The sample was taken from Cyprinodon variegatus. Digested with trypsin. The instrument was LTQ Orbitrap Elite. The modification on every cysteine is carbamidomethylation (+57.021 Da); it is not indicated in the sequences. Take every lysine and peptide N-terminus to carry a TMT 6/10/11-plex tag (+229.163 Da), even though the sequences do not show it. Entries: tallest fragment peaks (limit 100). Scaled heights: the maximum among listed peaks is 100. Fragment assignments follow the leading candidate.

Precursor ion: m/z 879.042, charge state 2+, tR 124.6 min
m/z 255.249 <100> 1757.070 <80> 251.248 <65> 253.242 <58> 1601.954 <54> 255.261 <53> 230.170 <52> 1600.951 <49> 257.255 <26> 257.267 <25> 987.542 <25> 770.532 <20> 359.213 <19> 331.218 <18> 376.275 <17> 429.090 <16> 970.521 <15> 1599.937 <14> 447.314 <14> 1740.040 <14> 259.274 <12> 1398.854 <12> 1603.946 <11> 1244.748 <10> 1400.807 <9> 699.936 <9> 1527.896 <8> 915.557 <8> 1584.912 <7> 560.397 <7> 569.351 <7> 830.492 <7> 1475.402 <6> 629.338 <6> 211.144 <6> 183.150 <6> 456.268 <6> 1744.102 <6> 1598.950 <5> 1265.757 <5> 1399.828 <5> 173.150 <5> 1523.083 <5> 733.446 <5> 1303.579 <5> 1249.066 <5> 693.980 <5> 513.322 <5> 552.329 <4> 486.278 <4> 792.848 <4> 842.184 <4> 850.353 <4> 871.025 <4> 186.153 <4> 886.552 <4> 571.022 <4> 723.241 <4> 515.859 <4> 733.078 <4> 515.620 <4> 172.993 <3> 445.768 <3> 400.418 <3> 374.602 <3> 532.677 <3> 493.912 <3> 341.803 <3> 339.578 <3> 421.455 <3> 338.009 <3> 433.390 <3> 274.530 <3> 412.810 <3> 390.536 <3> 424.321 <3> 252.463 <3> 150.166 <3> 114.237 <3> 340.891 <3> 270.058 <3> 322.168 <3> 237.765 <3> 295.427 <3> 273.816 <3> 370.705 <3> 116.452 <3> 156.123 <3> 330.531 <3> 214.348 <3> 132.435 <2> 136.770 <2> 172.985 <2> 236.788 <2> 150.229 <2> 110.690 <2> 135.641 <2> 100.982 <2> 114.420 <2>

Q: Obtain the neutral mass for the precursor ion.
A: Using (m/z − 1.00728) × 2, the mass is 1756.069 Da.

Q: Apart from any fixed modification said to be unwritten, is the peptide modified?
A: Modifications to report: none.

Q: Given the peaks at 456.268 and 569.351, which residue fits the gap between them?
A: The residue matching the gap of 113.083 is leucine or isoleucine (L/I), residue mass 113.084.

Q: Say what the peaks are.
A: 230.170 (intact tag); 331.218 (a1); 359.213 (b1); 376.275 (y1); 447.314 (y2); 456.268 (b2); 560.397 (y3); 569.351 (b3); 699.936 (y10²⁺); 770.532 (y5); 970.521 (b6-NH3); 987.542 (b6); 1398.854 (y10); 1757.070 (parent)

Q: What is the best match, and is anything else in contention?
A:
1) EPLFRDPLLAK (very high, 99%)

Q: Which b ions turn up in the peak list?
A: b1, b2, b3 and b6.

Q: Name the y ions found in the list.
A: y1, y2, y3, y5 and y10.

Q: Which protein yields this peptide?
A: 4-hydroxyphenylpyruvate dioxygenase (A0A3Q2E635), residues 163 to 173 (not unique: other genes encoding it, 2).

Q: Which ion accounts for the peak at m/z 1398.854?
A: m/z 1398.854 is y10: the last 10 residues (PLFRDPLLAK), charge 1+.